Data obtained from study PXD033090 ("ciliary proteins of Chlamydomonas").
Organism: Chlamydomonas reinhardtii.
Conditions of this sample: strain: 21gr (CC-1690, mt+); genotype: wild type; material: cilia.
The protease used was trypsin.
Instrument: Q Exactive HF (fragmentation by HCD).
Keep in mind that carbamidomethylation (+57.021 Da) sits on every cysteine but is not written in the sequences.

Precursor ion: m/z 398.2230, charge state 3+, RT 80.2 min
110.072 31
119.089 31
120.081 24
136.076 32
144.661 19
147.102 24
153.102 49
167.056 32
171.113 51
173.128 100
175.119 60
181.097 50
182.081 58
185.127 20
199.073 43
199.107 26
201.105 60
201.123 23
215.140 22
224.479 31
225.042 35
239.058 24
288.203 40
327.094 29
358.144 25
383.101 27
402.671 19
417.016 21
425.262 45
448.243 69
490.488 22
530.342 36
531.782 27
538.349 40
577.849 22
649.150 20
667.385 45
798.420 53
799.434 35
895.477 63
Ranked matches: {"PTVPMELHLR": "99%"}
Monoisotopic mass: 1191.6434 Da | Mass error: +3.1 ppm | Matched intensity: 40% | Cleavages seen: 8 of 9 | Protein match: Trichohyalin-plectin-homology domain-containing protein (CHLRE_02g078550v5, A0A2K3E0E3) | Position in protein: 444-453 | Stretches of unproven order: P1-T2
Annotation:
110.072: immonium H
171.113: a2+
175.119: y1+
181.097: b2-H2O+
199.107: b2+
288.203: y2+
358.144: internal PME
425.262: y3+
448.243: y7++
538.349: y4+
667.385: y5+
798.420: y6+
895.477: y7+